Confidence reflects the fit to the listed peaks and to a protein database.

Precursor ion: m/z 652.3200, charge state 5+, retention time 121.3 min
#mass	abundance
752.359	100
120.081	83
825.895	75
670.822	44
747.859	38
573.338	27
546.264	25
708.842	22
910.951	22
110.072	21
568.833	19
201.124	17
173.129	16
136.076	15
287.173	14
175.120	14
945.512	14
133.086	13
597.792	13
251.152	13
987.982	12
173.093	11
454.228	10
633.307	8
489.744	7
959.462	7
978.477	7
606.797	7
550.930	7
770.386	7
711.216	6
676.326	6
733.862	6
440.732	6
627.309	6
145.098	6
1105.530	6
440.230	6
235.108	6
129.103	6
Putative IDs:
1) SLLHGDFHAFSAGPGLFSYIRHWDQNER (confident)
Formula: C149H209N43O41 | Monoisotopic mass: 3256.5591 Da | Error: +1.4 ppm | Share of listed intensity explained: 80% | Source protein: Amino acid transporter heavy chain SLC3A2 (SLC3A2, P08195)
Peak assignments: 110.07 (H immonium), 120.08 (F immonium), 136.08 (Y immonium), 173.13 (a2), 175.12 (y1), 201.12 (b2), 235.11 (internal FS), 251.15 (internal LH), 454.23 (b8²⁺), 489.74 (b9²⁺), 546.26 (y4), 550.93 (y12³⁺), 597.79 (b11-H2O²⁺), 606.80 (b11²⁺), 627.31 (y9²⁺), 633.31 (b12-H2O²⁺), 670.82 (b13²⁺), 708.84 (y10²⁺), 747.86 (b15²⁺), 752.36 (y11²⁺), 770.39 (b7), 825.90 (y12²⁺), 910.95 (y14²⁺), 959.46 (y15²⁺), 978.48 (b9), 987.98 (y16²⁺)

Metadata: The material is from Homo sapiens. Recorded for this sample: strain: HEK293; material: cells; fraction: 14. The peptides result from digestion with trypsin. The experiment used HCD for fragmentation.